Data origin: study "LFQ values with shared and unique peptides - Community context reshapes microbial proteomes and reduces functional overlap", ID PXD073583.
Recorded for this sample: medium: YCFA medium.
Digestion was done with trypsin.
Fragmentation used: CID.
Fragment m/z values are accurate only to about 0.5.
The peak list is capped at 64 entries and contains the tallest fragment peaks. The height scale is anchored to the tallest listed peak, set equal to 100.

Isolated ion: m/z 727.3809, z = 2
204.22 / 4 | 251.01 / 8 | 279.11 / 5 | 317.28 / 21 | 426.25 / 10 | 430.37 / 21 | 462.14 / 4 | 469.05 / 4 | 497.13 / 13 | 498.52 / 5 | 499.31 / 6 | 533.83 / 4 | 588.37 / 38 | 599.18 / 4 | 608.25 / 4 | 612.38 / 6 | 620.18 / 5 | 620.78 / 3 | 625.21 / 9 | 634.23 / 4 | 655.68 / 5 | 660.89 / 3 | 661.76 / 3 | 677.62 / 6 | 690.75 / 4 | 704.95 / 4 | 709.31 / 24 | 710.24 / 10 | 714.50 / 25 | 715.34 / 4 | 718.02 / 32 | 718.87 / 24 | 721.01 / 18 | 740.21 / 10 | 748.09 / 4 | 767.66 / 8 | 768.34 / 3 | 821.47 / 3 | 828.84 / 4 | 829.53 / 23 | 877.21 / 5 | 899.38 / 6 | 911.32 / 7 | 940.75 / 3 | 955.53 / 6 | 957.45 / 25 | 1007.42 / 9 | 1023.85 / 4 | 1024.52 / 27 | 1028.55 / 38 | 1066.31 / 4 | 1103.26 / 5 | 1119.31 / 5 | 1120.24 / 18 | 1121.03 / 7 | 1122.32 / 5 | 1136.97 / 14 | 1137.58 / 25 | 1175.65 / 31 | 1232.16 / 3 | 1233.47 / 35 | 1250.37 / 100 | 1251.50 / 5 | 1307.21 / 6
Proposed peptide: MFFAQDGNILIGK (0.99)
Elemental formula: C67H104N16O18S; Theoretical neutral mass: 1452.7435 Da; Precursor mass error: +2.6 ppm; Cleavages seen: 9 of 12; Source protein: Alpha-D-xyloside xylohydrolase (SAMN02745229_02850, A0A1M5ZZU1); Position in protein: 1-13
Peak identities:
- 588.37: y11(2+)
- 1028.55: y10
- 718.02: p-H2O(2+)
- 1175.65: y11
- 1024.52: b9
- 714.50: y7
- 957.45: y9
- 1137.58: b10
- 829.53: y8
- 430.37: y4
- 317.28: y3
- 497.13: b4
- 426.25: b3
- 740.21: b6
- 625.21: b5
- 1007.42: b9-NH3
- 911.32: b8
- 279.11: b2
- 204.22: y2
- 608.25: b5-NH3
- 715.34: y7+i